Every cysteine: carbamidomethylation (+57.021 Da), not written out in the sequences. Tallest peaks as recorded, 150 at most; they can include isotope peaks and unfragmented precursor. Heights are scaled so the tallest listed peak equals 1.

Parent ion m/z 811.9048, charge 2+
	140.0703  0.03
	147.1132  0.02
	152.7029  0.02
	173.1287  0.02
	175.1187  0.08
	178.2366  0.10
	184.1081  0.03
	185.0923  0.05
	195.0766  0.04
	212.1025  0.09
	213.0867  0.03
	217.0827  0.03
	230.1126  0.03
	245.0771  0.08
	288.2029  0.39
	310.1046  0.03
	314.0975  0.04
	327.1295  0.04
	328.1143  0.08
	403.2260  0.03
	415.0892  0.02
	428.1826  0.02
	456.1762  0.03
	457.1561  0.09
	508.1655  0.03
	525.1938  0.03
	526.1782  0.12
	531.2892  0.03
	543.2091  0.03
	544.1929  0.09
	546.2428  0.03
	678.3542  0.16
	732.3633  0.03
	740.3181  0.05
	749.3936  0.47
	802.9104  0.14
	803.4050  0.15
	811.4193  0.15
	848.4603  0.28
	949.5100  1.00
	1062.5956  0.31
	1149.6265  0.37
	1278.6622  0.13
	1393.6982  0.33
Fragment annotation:
mz,ion
175.1187,y1
212.1025,b2-H2O
213.0867,b2-NH3
217.0827,int. TD
230.1126,b2
245.0771,int. DE
288.2029,y2
327.1295,b3-H2O
328.1143,b3-NH3
403.2260,y3
456.1762,b4-H2O
457.1561,b4-NH3
531.2892,y4
543.2091,b5-H2O
544.1929,b5-NH3
678.3542,y5
732.3633,y6-NH3
749.3936,y6
848.4603,y7
949.5100,y8
1062.5956,y9
1149.6265,y10
1278.6622,y11
1393.6982,y12
Assignment: QTDESITVAFQDLR
How sure: near certain, 99%
Modified residues: none
Error: +0.2 ppm
Share of listed intensity explained: 79%
Protein match: Vacuolar protein-sorting-associated protein 36 (LOC113508447, A0A7E5X299)
Location: 184-197
Stretches of unproven order: Q1-T2

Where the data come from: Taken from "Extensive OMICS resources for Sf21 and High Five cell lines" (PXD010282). Species in the dataset: Spodoptera frugiperda and Trichoplusia ni. Sample details: strain: High Five; material: cells; extract: tryptic peptides, high pH reversed-phase prefractionated; method: MaxQuant Andromeda peak list, HCD FTMS. The sample was digested using trypsin. Fragments with a clear isotope pattern were recalculated as singly charged ions.